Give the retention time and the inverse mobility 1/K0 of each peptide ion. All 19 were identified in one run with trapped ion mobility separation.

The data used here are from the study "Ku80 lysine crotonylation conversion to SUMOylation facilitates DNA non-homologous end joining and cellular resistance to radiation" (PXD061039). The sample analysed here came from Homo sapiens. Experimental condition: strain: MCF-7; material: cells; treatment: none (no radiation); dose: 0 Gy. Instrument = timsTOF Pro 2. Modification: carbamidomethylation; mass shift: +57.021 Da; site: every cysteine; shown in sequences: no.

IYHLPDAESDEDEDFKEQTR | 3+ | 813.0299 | 27.2 min | 0.988
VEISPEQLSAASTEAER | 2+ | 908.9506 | 37.4 min | 1.182
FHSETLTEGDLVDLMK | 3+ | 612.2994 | 56.1 min | 0.859
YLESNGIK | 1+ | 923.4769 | 8.5 min | 1.133
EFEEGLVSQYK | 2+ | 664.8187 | 31.6 min | 0.987
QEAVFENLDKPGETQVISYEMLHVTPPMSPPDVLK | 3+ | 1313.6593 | 77.6 min | 1.338
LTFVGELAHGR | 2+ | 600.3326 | 27.6 min | 0.969
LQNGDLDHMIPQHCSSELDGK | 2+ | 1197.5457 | 29.3 min | 1.244
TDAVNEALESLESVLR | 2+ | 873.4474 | 85.4 min | 1.090
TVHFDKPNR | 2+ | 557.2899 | 1.9 min | 0.873
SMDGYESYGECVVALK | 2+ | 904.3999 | 46.3 min | 1.146
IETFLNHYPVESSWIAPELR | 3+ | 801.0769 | 70.5 min | 0.967
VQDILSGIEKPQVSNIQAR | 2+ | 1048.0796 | 43.8 min | 1.242
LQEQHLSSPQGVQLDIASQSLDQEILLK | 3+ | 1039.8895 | 67.5 min | 1.120
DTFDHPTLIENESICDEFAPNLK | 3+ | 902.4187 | 64.0 min | 0.982
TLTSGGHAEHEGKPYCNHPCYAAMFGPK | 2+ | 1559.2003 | 16.5 min | 1.351
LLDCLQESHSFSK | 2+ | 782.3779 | 26.8 min | 1.084
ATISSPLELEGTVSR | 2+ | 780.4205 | 45.1 min | 1.045
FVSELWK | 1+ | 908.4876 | 35.0 min | 1.210